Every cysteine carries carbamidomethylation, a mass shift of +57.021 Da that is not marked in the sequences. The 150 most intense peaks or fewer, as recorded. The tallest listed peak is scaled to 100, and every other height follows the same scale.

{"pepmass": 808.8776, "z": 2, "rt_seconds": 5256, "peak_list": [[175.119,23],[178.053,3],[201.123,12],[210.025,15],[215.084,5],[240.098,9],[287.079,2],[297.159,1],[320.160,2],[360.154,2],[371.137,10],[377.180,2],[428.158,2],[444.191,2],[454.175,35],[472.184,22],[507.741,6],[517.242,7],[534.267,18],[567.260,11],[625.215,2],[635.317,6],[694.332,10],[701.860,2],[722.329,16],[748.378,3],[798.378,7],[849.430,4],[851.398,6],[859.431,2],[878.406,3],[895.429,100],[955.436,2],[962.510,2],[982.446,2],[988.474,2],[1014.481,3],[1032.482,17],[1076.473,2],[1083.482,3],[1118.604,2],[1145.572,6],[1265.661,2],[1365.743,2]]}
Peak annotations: 175.119 = y1 +R, 534.267 = y4 +PFD, 635.317 = y5 +T, 798.378 = y6 +Y, 895.429 = y7 +P, 1032.482 = y8 +H, 1145.572 = y9 +L, 240.098 = b2 +[-17.0265]-QQ, 371.137 = b3 +M, 472.184 = b4 +T, 722.329 = b6 +LH, 982.446 = b8 +PY, 1083.482 = b9 +T, 517.242 = y4-NH3, 878.406 = y7-NH3, 1014.481 = y8-H2O, 507.741 = y8-H2O^2, 454.175 = b4-H2O, 567.260 = b5-H2O, 444.191 = a4, 694.332 = a6, 360.154 = PFD internal
Top hit: [-17.0265]-QQMTLHPYTPFDR
Posterior probability: 0.99
Modifications: cyclisation to pyroglutamate on the N-terminus
Chemical formula: C73H105N19O21S
Mass error: -2.9 ppm
Explained intensity: 80%
Cleavages seen: 9 of 12
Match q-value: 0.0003
Protein's organism: Salmo salar
Residues whose order the peaks leave open: Q1-Q2, P10-D12

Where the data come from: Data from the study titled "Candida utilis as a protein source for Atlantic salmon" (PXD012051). The sample was prepared from Salmo salar. Sample conditions: material: blood plasma. Proteolytic enzyme: trypsin. The mass spectrometer was Q Exactive.